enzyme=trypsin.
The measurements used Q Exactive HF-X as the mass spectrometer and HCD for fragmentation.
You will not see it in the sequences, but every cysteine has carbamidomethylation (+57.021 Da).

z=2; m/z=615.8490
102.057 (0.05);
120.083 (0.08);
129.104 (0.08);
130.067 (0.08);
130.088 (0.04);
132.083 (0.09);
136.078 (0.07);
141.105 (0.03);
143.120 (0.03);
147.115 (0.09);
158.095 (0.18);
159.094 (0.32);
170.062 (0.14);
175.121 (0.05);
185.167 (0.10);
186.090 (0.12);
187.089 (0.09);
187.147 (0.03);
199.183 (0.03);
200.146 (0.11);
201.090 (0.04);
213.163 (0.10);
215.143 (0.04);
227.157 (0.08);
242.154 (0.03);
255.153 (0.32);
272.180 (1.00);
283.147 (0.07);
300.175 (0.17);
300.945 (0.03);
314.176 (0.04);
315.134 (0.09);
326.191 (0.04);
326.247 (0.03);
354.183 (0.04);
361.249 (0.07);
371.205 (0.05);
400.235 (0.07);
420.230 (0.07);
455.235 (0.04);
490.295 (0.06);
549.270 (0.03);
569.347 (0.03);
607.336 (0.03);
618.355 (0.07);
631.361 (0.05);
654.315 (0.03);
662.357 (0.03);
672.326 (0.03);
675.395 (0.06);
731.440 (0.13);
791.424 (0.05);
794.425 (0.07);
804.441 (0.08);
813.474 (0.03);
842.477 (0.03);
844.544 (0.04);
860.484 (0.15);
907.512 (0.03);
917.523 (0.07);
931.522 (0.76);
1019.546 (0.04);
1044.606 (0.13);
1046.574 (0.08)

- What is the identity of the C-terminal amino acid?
  K, lysine.

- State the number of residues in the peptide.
  Residues: 10.

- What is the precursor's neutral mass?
  That works out to 1229.683 Da: (m/z − 1.00728) × 2.

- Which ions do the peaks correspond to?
  102.057 (imm(E)) | 129.104 (y1-H2O) | 130.088 (y1-NH3) | 147.115 (y1) | 159.094 (imm(W)) | 187.147 (internal-TL-CO) | 201.090 (internal-AE) | 215.143 (internal-TL) | 242.154 (internal-LQ) | 272.180 (a2) | 300.175 (b2) | 314.176 (internal-IAE) | 361.249 (y3) | 490.295 (y4) | 607.336 (prec-NH3²⁺) | 618.355 (y5) | 731.440 (y6) | 842.477 (y7-H2O) | 860.484 (y7) | 931.522 (y8) | 1044.606 (y9)

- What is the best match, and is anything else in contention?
  1. WIAELQETLK 0.99

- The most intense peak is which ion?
  At m/z 272.180: a2, corresponding to the first 2 residues (WI), charge 1+, minus CO.

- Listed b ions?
  b2.